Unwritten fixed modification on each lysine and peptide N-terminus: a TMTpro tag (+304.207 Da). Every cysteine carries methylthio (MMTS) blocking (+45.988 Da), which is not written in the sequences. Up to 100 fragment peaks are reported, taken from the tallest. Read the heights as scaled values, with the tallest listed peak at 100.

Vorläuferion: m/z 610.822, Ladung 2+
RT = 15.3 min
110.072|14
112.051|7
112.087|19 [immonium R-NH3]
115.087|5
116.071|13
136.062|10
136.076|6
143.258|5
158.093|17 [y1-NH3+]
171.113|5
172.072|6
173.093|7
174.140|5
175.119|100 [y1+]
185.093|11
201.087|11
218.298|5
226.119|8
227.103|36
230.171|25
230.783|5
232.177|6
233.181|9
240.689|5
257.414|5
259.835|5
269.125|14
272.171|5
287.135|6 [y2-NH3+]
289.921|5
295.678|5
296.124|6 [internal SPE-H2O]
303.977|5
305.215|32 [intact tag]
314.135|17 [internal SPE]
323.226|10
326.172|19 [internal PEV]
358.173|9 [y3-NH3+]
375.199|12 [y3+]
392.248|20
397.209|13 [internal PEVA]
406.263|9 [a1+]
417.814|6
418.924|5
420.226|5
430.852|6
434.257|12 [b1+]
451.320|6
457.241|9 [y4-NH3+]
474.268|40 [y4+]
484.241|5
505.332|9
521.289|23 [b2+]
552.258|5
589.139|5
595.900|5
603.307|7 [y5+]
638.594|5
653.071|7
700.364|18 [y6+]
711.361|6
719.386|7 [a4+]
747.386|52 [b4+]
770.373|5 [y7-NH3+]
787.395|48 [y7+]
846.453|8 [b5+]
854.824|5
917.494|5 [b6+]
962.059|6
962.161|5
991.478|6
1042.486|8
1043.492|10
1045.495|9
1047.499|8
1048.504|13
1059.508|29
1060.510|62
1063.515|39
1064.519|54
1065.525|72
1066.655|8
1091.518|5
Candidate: ESPEVAER
Reliability: very strong
Modified residues: only the fixed ones | Formula: C45[13C]7H86N12[15N]2O19 | Calculated monoisotopic mass: 1219.6369 Da | Share of listed intensity explained: 42% | Bonds covered: 7 of 7 | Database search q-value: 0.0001 | Cleavage: one end was not made by the enzyme | Order not shown by the fragments: none

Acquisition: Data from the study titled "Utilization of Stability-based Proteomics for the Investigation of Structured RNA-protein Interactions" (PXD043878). The sample material stems from Homo sapiens. Recorded for this sample: strain: LNCaP; material: nuclear lysate. Protease: trypsin. How were the spectra acquired? On Orbitrap Exploris 480, using HCD.